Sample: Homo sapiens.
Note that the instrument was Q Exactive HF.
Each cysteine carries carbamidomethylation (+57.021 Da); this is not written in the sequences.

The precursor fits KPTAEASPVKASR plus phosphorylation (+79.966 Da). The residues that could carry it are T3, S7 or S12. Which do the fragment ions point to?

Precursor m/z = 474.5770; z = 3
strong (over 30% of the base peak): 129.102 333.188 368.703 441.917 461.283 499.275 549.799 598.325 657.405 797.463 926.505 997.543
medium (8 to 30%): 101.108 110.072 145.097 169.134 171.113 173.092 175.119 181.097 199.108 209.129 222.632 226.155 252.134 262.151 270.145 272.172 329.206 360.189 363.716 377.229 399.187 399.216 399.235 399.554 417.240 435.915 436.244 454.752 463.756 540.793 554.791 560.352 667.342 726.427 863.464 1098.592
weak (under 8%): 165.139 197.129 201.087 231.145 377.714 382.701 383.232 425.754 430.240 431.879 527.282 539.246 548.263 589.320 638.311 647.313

Looking at b5 at 527.282 and y10^2+ at 548.263, the match is with S7, not with T3. The evidence from y3 at 333.188, y4 at 461.283 and y6 at 657.405 fits S7 and not S12. The site of modification is S7; the peptide is KPTAEAS(ph)PVKASR.

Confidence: 0.99
Interpreted peaks: 101.108 [a1], 145.097 [internal TA-CO], 169.134 [internal PV-CO], 171.113 [internal PT-CO], 173.092 [internal TA], 175.119 [y1], 181.097 [internal PT-H2O], 197.129 [internal PV], 199.108 [internal PT], 201.087 [internal AE], 209.129 [b2-NH3], 222.632 [y4-NH3^2+], 226.155 [b2], 231.145 [y4^2+], 252.134 [internal PTA-H2O], 262.151 [y2], 270.145 [internal PTA], 329.206 [y6^2+], 333.188 [y3], 363.716 [y7-H3PO4^2+], 382.701 [b8-H3PO4^2+], 399.187 [internal PTAE], 399.235 [y8-H3PO4^2+], 431.879 [y12^3+], 441.917 [prec-H3PO4^3+], 461.283 [y4], 463.756 [y9-H3PO4^2+], 499.275 [y10-H3PO4^2+], 527.282 [b5], 548.263 [y10^2+], 549.799 [y11-H3PO4^2+], 560.352 [y5], 598.325 [b6], 638.311 [y12-H2O^2+], 647.313 [y12^2+], 657.405 [y6], 667.342 [b7-H3PO4], 726.427 [y7-H3PO4], 797.463 [y8-H3PO4], 863.464 [b9-H3PO4], 926.505 [y9-H3PO4], 997.543 [y10-H3PO4], 1098.592 [y11-H3PO4]